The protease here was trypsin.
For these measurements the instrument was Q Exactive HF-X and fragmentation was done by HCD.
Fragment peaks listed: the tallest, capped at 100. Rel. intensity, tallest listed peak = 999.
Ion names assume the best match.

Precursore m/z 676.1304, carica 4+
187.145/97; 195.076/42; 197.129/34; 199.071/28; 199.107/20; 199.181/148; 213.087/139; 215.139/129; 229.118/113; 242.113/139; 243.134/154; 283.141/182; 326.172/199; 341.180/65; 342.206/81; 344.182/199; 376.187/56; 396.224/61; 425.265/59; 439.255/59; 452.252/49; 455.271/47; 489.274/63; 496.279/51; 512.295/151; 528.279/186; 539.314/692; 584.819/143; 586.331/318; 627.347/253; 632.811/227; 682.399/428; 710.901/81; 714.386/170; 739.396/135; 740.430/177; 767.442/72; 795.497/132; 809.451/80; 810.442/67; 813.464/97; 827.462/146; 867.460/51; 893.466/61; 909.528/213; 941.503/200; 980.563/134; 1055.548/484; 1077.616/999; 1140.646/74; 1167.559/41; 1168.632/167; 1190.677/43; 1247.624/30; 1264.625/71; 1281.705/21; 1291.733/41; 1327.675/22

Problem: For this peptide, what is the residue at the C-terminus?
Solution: Arginine, written R.

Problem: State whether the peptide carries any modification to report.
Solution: Modifications to report: none.

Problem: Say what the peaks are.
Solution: [(425.27, "y3 +HLR"), (512.30, "y4 +S"), (682.40, "y6 +GL"), (909.53, "y8 +NL"), (455.27, "y8^2"), (980.56, "y9 +A"), (1077.62, "y10 +P"), (539.31, "y10^2"), (710.90, "y13^2 +ETL"), (767.44, "y14^2 +L"), (627.35, "b5"), (740.43, "b6 +L"), (827.46, "b7 +S"), (941.50, "b8 +N"), (1055.55, "b9 +N"), (528.28, "b9^2"), (1168.63, "b10 +L"), (584.82, "b10^2"), (1281.71, "b11 +L"), (809.45, "b7-18"), (810.44, "b7-17"), (187.15, "internal TL-28"), (197.13, "internal TL-18"), (215.14, "internal TL"), (229.12, "internal LD"), (243.13, "internal EL"), (283.14, "internal PAN"), (326.17, "internal LET-18"), (344.18, "internal LET"), (396.22, "internal LPAN")]

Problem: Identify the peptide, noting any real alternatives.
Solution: LRELDLSNNLLETLPANLGLSHLR 99%